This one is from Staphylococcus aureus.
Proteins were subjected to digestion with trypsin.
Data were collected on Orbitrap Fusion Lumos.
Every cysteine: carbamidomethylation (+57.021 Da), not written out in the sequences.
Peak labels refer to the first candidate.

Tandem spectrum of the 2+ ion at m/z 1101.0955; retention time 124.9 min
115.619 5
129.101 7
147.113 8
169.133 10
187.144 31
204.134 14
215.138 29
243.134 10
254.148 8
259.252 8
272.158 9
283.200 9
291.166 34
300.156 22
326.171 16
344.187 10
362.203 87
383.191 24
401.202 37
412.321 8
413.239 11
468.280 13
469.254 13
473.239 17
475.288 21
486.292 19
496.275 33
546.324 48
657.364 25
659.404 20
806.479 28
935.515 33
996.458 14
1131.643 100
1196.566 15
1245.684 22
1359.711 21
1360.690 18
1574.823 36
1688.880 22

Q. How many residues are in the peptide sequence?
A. 21 amino acid residues.

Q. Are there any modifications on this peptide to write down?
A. No, none.

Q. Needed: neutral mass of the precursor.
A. 2200.176 Da, found by subtracting 1.00728 from the m/z and multiplying the difference by 2.

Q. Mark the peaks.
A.
147.113: y1+ +K
204.134: y2+ +G
291.166: y3+ +S
362.203: y4+ +A
475.288: y5+ +I
546.324: y6+ +A
659.404: y7+ +I
806.479: y8+ +F
935.515: y9+ +E
1131.643: y11+ +PV
1245.684: y12+ +N
1359.711: y13+ +N
1574.823: y15+ +SQ
215.138: b2+ +TI
344.187: b3+ +E
401.202: b4+ +G
129.101: y1-H2O+
326.171: b3-H2O+
383.191: b4-H2O+
496.275: b5-H2O+
187.144: a2+
243.134: int. IE
254.148: int. IAS-H2O
272.158: int. IAS
300.156: int. IEG
413.239: int. IEGL
473.239: int. PVEF
657.364: int. PVEFIA

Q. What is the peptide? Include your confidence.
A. TIEGLLSQNNPVEFIAIASGK
Certainty: 99%

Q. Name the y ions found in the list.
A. y1, y2, y3, y4, y5, y6, y7, y8, y9, y11, y12, y13 and y15.

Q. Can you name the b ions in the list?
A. b2, b3 and b4.